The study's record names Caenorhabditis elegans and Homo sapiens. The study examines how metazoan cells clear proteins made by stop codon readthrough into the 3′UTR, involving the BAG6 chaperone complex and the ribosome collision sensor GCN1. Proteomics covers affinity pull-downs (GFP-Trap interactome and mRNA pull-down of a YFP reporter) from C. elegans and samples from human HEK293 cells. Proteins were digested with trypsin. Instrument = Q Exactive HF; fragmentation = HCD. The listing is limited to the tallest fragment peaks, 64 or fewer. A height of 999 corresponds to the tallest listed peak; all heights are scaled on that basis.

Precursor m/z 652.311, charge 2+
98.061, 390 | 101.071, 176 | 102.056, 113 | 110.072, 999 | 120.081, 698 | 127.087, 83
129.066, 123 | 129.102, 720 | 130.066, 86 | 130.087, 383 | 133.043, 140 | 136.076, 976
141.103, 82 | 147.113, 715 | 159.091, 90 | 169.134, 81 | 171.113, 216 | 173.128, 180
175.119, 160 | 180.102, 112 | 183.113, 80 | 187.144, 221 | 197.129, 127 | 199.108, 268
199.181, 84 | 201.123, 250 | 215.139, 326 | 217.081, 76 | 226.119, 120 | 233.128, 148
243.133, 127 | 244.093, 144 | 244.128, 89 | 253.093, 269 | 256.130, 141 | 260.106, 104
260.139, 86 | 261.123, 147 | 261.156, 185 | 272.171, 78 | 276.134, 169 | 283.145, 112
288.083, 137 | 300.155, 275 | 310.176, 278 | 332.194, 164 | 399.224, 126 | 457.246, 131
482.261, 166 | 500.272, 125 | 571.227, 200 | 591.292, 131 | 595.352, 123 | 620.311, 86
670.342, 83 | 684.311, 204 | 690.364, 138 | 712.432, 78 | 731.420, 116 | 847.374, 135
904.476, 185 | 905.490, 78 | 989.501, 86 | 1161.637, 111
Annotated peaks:
- y1, 147.113
- y2, 310.176
- y3, 457.246
- y4, 620.311
- b2, 253.093
- b5, 571.227
- b6, 684.311
- b7, 847.374
- y1-H2O, 129.102
- y1-NH3, 130.087
- imm H, 110.072
- imm F, 120.081
- imm Y, 136.076
Possible sequences: {"HDGNFIYFYK": "99%"}
Elemental formula: C64H82N14O16; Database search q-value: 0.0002; Protein: mRNA-decapping enzyme 1 (dcap-1, Q9N363)